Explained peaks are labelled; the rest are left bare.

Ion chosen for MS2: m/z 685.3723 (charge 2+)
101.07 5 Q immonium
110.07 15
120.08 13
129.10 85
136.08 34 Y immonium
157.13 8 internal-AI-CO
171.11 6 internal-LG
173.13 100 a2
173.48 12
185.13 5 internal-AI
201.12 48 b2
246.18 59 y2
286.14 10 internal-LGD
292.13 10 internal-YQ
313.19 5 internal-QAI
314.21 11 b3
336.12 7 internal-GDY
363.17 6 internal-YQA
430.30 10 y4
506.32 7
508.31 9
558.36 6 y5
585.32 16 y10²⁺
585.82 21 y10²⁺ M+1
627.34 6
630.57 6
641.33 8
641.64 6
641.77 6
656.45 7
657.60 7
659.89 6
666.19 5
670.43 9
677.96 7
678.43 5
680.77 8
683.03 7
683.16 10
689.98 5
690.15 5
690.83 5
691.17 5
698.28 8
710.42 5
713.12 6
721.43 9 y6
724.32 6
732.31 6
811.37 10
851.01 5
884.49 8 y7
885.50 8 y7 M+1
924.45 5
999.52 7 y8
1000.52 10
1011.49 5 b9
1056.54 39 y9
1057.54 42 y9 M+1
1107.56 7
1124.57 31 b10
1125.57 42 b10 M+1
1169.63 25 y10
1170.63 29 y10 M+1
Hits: {"SLLGDYYQAIKV": "very strong"}
Intensity explained: 65%
Protein's organism: Homo sapiens
Neutral mass: 1368.730 Da

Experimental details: The sample was taken from Homo sapiens. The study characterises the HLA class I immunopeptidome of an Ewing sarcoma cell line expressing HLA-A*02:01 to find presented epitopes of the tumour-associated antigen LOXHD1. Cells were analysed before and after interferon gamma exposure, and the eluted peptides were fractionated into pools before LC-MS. Experimental condition: run type: fraction series; strain: SK-N-MC expressing HLA-A*02:01; material: cells; health: Ewing sarcoma; treatment: interferon gamma; dose: 100 IU/mL; time: 24 h; extract: HLA class I peptides (bb7.2 immunoprecipitation); fraction: 3. Digestion protocol: none (no protease). Acquisition: HCD on Orbitrap Fusion.